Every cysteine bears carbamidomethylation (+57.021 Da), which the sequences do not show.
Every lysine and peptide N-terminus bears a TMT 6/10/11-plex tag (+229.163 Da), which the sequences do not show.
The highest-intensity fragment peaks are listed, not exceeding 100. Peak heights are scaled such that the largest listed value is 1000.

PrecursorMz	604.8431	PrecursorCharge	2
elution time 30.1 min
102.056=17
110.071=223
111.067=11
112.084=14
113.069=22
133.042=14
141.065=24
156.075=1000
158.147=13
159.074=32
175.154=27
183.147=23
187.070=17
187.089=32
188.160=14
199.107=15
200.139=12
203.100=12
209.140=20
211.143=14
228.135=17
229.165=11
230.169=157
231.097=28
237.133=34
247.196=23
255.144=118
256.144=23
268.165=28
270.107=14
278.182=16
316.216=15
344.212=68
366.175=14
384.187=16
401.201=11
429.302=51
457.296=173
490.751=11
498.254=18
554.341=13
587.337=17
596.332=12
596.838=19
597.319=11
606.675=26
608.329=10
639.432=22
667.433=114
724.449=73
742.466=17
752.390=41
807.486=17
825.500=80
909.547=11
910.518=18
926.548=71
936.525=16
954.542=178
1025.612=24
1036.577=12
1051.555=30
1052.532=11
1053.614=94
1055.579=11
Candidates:
  NIPLGTEVH - 0.99
PTMs: only the fixed ones
Formula: C51[13C]4H90N13[15N]O16
Monoisotopic mass: 1207.6764 Da
Mass error: -3.9 ppm
From protein: Large ribosomal subunit protein uL2c (rpl2, A0A0S2ID99)
Termini: one end was not made by the enzyme
Residues the ladder does not order: P3-L4
Matched peaks: {"imm E": 102.056, "imm H": 110.071, "internal GT-H2O": 141.065, "y1": 156.075, "internal GT": 159.074, "internal IP-CO": 183.147, "internal TE-CO": 203.100, "internal IP": 211.143, "cleaved tag": 230.169, "internal TE": 231.097, "y2-H2O": 237.133, "y2": 255.144, "internal PLG": 268.165, "a1": 316.216, "b1": 344.212, "y3-H2O": 366.175, "y3": 384.187, "internal LGTE": 401.201, "a2": 429.302, "b2": 457.296, "internal PLGTE": 498.254, "parent-NH3 2+": 596.332, "internal PLGTEV": 597.319, "a4": 639.432, "b4": 667.433, "b5": 724.449, "y7": 752.390, "b6-H2O": 807.486, "b6": 825.500, "a7": 926.548, "b7-H2O": 936.525, "b7": 954.542, "a8": 1025.612, "b8-NH3": 1036.577, "b8": 1053.614}

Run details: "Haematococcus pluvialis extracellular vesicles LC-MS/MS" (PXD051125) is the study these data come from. Digestion: trypsin.